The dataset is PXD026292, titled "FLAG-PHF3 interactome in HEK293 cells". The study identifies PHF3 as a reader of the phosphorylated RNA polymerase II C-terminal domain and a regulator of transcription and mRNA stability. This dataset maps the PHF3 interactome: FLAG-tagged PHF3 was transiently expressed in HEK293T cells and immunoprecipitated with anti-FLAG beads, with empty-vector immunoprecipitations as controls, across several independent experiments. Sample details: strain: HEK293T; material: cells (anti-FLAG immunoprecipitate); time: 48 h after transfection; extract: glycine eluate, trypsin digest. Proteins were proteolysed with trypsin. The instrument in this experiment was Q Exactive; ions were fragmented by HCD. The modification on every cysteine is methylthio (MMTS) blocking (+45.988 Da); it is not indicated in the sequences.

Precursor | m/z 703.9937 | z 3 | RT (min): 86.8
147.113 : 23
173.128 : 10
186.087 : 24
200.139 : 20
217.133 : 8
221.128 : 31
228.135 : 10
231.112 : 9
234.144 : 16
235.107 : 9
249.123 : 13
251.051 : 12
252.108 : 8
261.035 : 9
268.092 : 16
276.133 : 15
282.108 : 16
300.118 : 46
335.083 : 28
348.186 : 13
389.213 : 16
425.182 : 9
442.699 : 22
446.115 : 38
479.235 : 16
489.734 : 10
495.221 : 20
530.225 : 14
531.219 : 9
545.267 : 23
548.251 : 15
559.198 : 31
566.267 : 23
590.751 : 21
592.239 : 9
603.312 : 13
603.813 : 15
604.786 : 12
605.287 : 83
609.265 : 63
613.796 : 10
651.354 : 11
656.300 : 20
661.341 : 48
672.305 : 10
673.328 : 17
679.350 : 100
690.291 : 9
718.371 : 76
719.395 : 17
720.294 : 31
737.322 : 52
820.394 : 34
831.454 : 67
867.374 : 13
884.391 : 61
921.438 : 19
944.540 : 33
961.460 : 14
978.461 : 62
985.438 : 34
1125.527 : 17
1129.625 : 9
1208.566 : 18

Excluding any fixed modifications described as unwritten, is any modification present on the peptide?
Yes; oxidation on M15.

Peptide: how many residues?
The peptide has 18 residues.

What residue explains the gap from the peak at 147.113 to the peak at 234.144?
With a residue mass of 87.032, serine (S) matches the gap of 87.031.

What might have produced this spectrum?
NLNHSLPSDFTFQNM[Oxidation]NSK, 0.99

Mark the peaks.
147.113: y1 | 234.144: y2 | 348.186: y3 | 495.221: y4 | 609.265: y5 | 737.322: y6 | 884.391: y7 | 442.699: y7²⁺ | 985.438: y8 | 228.135: b2 | 479.235: b4 | 566.267: b5 | 679.350: b6 | 978.461: b9 | 489.734: b9²⁺ | 1125.527: b10 | 613.796: b11²⁺ | 545.267: y5-CH4SO | 592.239: y5-NH3 | 673.328: y6-CH4SO | 720.294: y6-NH3 | 820.394: y7-CH4SO | 921.438: y8-CH4SO | 548.251: b5-H2O | 661.341: b6-H2O | 1208.566: b11-H2O | 604.786: b11-H2O²⁺ | 200.139: a2 | 651.354: a6 | 221.128: int FT-CO | 231.112: int FT-H2O | 249.123: int FT | 252.108: int NH | 276.133: int FQ | 282.108: int PSD-H2O | 300.118: int PSD

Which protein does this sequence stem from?
Serine/threonine-protein kinase 38 (STK38, Q15208), residues 248 to 265.

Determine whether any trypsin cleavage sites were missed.
No.

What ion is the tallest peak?
m/z 679.350 is due to b6, that is, the first 6 residues (NLNHSL), charge 1+.